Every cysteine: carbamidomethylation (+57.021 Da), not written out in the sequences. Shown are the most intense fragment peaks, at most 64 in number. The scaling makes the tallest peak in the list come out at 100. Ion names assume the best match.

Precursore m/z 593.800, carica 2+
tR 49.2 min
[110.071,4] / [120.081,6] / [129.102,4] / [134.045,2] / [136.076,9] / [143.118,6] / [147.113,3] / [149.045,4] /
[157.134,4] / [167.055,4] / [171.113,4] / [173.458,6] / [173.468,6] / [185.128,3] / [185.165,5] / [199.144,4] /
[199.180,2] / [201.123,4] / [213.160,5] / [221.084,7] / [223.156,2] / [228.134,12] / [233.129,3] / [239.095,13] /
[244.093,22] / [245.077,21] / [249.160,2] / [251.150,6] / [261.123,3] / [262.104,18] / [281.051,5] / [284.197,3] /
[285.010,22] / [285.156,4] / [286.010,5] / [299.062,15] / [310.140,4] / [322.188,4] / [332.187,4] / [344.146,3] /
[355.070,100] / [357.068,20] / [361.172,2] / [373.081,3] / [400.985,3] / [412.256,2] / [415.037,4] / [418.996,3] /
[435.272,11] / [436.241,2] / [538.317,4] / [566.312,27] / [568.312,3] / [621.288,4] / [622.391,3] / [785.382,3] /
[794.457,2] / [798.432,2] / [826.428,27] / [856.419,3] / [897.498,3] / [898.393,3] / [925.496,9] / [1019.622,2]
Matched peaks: y1 = 134.045 | y2 = 262.104 | y3 = 361.172 | y5 = 621.288 | b2 = 251.150 | b3 = 322.188 | b4 = 435.272 | b5 = 566.312 | b6++ = 332.187 | b7 = 826.428 | b8 = 925.496 | y2-H2O = 244.093 | y2-NH3 = 245.077 | y3-NH3 = 344.146 | a2 = 223.156 | a5 = 538.317 | a7 = 798.432 | a8 = 897.498 | imm H = 110.071 | imm Y = 136.076
Proposed sequence: HIALMPYVQD
Estimated probability: 99%
Lower-ranked matches: n/a
Calculated monoisotopic mass: 1185.5852 Da
Share of listed intensity explained: 36%
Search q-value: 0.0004
Residues whose order the peaks leave open: H1-I2

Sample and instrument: The enzyme used for digestion was trypsin. Spectra from Orbitrap Fusion, fragmentation method HCD.